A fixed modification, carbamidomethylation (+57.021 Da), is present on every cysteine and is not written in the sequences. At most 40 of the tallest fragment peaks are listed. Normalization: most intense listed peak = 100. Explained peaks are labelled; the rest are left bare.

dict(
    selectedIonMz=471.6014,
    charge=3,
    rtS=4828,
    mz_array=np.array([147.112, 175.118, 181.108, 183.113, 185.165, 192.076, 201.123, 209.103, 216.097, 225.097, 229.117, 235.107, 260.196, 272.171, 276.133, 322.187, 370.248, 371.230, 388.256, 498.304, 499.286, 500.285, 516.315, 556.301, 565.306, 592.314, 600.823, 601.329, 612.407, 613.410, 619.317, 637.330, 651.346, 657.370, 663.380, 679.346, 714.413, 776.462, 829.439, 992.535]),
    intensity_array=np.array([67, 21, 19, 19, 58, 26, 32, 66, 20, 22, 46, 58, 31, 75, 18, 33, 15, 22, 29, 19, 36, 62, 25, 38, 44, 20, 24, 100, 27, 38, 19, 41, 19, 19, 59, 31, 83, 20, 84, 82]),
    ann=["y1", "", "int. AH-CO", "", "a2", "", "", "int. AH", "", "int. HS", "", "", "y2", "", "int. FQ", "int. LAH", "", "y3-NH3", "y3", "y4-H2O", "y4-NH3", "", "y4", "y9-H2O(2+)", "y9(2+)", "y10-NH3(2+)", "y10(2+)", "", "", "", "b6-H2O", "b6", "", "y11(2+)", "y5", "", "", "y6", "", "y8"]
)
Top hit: VLAHSELFQQLK (0.99)
Mods: none | Monoisotopic mass: 1411.7823 Da | Protein's organism: Bdellovibrio bacteriovorus | Precursor neutral mass: 1411.782 Da | Order not fixed by the main ion series: S5-E6

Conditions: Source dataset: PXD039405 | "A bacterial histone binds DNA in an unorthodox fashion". Recorded for this sample: organism: Bdellovibrio bacteriovorus; material: cells; extract: whole cell extract; method: Q Exactive, HCD, 120 min gradient. Peptides were generated by digestion with trypsin. Fragmented using HCD.